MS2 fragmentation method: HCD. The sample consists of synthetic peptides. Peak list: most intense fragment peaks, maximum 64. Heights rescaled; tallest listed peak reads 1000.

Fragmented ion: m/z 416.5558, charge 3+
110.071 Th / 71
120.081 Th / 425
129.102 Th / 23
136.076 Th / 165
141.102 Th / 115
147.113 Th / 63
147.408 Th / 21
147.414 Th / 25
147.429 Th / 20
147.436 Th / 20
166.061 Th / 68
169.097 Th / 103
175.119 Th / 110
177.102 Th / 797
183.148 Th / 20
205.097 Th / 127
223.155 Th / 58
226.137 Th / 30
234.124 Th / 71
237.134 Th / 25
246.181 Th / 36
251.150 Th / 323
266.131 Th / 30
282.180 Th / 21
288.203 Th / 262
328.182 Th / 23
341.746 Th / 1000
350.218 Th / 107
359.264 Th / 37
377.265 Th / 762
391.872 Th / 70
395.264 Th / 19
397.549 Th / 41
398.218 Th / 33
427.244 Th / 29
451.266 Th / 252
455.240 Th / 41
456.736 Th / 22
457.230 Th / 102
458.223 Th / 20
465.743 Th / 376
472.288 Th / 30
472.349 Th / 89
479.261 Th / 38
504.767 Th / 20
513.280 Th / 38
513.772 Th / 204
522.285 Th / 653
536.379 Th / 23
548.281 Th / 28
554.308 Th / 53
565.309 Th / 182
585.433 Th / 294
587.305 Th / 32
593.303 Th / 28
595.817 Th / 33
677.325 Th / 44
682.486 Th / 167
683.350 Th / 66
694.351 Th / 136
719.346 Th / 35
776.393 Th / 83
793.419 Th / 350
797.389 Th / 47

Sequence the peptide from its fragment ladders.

With m/z 416.5558 and charge 3+, the precursor has a neutral mass of 1246.646 Da.

From the C-terminus, the y series, with water plus one proton (19.018) as its origin:
y1 175.119: +156.101 = R
y2 288.203: +113.084 = L/I
y3 451.266: +163.063 = Y
y4 565.309: +114.043 = N
y5 694.351: +129.042 = E
y6 793.419: +99.068 = V
Going from the last y ion to the whole peptide (MH+): 454.23 = unidentified residues

From the N-terminus, the b series, with one proton (1.007) as its origin:
b2 205.097: +204.090 = a gap that could be F + G
b4 455.240: +250.143 = a gap that could be H + L/I
b5 554.308: +99.068 = V
b6 683.350: +129.042 = E
b7 797.389: +114.039 = N
Remainder from the last b ion to MH+ minus water: 432.25 = unidentified residues

What the steps support is {204.090}{250.143}VENYLR; they leave the rest open. Leu and Ile weigh the same, so both are written L.

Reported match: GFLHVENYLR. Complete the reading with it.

GF weighs 204.090, for the gap of 204.090.
LH weighs 250.143, for the gap of 250.143.
The peptide's calculated mass is 1246.646 Da.

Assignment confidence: very high
Annotated peaks:
imm H	110.071
imm F	120.081
imm Y	136.076
y1	175.119
a2	177.102
b2	205.097
int LH-CO	223.155
y3++	226.137
int HV	237.134
int LH	251.150
y2	288.203
int LHV	350.218
y9+++	397.549
int FLH	398.218
a4	427.244
y3	451.266
b4	455.240
y7-H2O++	456.736
y7-NH3++	457.230
y7++	465.743
int LHVE	479.261
y8-H2O++	513.280
y8-NH3++	513.772
y8++	522.285
y4-NH3	548.281
b5	554.308
y4	565.309
y9-NH3++	587.305
y9++	595.817
y5-NH3	677.325
b6	683.350
y5	694.351
y6-NH3	776.393
y6	793.419
b7	797.389